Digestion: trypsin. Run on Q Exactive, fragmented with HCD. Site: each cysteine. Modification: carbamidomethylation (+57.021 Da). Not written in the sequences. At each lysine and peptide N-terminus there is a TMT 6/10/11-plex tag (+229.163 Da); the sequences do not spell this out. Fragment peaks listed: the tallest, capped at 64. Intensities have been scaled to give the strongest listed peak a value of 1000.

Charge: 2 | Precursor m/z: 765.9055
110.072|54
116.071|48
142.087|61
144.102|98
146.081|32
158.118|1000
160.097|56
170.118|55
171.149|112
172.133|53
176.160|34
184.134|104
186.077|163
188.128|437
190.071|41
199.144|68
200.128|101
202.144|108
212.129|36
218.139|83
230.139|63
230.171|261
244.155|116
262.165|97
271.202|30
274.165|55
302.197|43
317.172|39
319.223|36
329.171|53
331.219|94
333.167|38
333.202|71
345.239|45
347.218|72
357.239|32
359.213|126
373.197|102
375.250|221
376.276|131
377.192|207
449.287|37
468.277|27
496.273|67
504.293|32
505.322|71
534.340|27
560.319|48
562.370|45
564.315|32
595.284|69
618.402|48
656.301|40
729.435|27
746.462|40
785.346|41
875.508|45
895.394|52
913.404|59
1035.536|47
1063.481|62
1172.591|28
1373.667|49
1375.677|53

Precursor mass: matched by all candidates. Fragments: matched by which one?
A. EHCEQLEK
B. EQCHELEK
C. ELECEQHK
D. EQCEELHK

EHCEQLEK, labeled A. Series b and y, matched ions: 12 for A, 6 for B, 3 for C and 3 for D.

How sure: high
Interpreted peaks:
- 110.072: immonium H
- 230.171: tag ion
- 331.219: a(1)
- 359.213: b(1)
- 376.276: y(1)
- 468.277: a(2)
- 496.273: b(2)
- 505.322: y(2)
- 618.402: y(3)
- 656.301: b(3)
- 729.435: y(4)-NH3
- 746.462: y(4)
- 785.346: b(4)
- 875.508: y(5)
- 895.394: b(5)-H2O
- 913.404: b(5)
- 1035.536: y(6)
- 1172.591: y(7)